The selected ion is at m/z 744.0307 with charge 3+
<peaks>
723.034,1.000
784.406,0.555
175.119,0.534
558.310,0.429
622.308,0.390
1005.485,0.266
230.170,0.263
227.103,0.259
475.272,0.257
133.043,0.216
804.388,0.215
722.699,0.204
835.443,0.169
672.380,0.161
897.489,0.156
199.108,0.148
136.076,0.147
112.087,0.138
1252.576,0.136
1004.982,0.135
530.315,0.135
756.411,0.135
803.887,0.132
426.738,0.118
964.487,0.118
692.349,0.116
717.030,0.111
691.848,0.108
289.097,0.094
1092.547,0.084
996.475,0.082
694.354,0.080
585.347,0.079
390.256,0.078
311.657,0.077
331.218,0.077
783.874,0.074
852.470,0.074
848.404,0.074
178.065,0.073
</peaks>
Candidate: [TMT6plex]-TSGM[Oxidation]PEIC[Carbamidomethyl]QEYSGTLRR
Match confidence: probable, 90%
Could also be: -
Molecular formula: C89[13C]4H153N26[15N]O32S2; Monoisotopic mass: 2229.0721 Da; Precursor error: -0.8 ppm; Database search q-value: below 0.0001; Protein: Desmoglein-1 (DSG1, Q02413); Protein's organism: Homo sapiens; Neutral mass: 2229.070 Da; Residues the ladder does not order: S2-G3, P5-E6, I7-E10, Y11-R16
Peak annotations: Imm-R-NH3 (112.087) | Imm-C(cam) (133.043) | Imm-Y (136.076) | y1 (175.119) | cleaved tag (230.170) | b1 (331.218) | a2 (390.256) | y7^2+ (426.738) | b3 (475.272) | b4-CH4SO (558.310) | y5-NH3 (585.347) | b4 (622.308) | y6-NH3 (672.380) | y11^2+ (691.848) | y11^2+ 13C (692.349) | p-CH4SO^3+ (722.699) | b6-CH4SO (784.406) | y7-NH3 (835.443) | b6 (848.404) | y7 (852.470) | b7-CH4SO (897.489) | y8-NH3 (964.487) | y9-NH3 (1092.547) | y10-NH3 (1252.576)

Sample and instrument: Origin (species): Drosophila melanogaster. Sample conditions: extract: iPOND streptavidin pull-down of EdU-labelled nascent chromatin; multiplexed conditions: EdU pulse and thymidine chase replicates. Proteolytic enzyme: trypsin. Note that fragmentation was by HCD.